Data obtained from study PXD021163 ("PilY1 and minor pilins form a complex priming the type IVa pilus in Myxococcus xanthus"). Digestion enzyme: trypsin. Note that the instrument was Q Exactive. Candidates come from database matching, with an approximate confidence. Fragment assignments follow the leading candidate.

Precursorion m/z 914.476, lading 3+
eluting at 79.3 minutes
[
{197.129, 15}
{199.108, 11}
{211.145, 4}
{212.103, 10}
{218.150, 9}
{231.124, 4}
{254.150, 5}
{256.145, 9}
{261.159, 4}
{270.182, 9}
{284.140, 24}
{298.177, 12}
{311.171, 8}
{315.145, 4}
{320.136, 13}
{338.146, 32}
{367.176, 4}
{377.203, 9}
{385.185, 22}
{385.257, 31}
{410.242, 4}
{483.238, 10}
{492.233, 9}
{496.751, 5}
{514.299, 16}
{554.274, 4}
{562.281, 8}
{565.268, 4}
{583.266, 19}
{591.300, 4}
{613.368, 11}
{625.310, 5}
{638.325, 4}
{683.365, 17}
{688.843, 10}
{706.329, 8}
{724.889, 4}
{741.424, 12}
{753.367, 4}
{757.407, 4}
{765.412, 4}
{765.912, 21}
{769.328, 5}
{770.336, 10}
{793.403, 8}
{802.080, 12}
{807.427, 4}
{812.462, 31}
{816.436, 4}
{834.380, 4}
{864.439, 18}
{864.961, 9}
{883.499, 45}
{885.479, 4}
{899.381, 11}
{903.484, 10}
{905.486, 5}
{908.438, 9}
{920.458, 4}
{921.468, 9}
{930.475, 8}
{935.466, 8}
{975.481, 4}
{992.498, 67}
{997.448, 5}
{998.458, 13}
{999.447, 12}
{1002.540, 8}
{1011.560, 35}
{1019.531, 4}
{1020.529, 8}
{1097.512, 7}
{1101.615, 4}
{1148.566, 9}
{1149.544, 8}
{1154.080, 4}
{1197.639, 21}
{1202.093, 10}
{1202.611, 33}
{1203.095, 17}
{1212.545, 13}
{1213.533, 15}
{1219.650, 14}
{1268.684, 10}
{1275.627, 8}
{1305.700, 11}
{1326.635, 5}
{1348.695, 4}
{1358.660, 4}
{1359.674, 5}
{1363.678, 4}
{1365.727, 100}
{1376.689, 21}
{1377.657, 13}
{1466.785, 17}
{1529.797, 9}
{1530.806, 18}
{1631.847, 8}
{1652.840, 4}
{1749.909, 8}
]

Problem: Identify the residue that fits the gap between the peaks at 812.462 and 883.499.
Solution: The spacing comes out at 71.037. That corresponds to alanine (A), residue mass 71.037.

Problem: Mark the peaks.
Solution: 385.257 is y(3) | 514.299 is y(4) | 613.368 is y(5) | 741.424 is y(6) | 812.462 is y(7) | 883.499 is y(8) | 1011.560 is y(9) | 1197.639 is y(10) | 1268.684 is y(11) | 1365.727 is y(12) | 683.365 is y(12)^2 | 1466.785 is y(13) | 1652.840 is y(14) | 1749.909 is y(15) | 1203.095 is y(21)^2 | 583.266 is b(5) | 793.403 is b(7) | 864.439 is b(8) | 992.498 is b(9) | 496.751 is b(9)^2 | 1275.627 is b(11) | 638.325 is b(11)^2 | 1376.689 is b(12) | 688.843 is b(12)^2 | 1348.695 is y(12)-NH3 | 724.889 is y(13)-H2O^2 | 930.475 is y(16)-H2O^2 | 975.481 is b(9)-NH3 | 1358.660 is b(12)-H2O | 765.412 is a(7) | 199.108 is int(TP) | 211.145 is int(PL) | 256.145 is int(PW-CO) | 284.140 is int(PW) | 315.145 is int(WQ) | 367.176 is int(PWT-H2O) | 385.185 is int(PWT) | 410.242 is int(PLAQ) | 483.238 is int(AQPW) | 554.274 is int(PAWQA) | 625.310 is int(PAWQAA) | 1359.674 is b(12)-H2O 13C

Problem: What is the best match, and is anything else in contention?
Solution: KHAMDPLAQPWTPAWQAAQVEPLR
How sure: 0.90

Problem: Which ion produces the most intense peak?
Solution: What appears at m/z 1365.727 is y(12), namely the last 12 residues (PAWQAAQVEPLR), charge 1+.

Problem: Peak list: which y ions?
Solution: y3, y4, y5, y6, y7, y8, y9, y10, y11, y12, y13, y14, y15 and y21.

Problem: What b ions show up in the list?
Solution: b5, b7, b8, b9, b11 and b12.

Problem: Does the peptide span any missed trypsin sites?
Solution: 1 left uncut: after K1.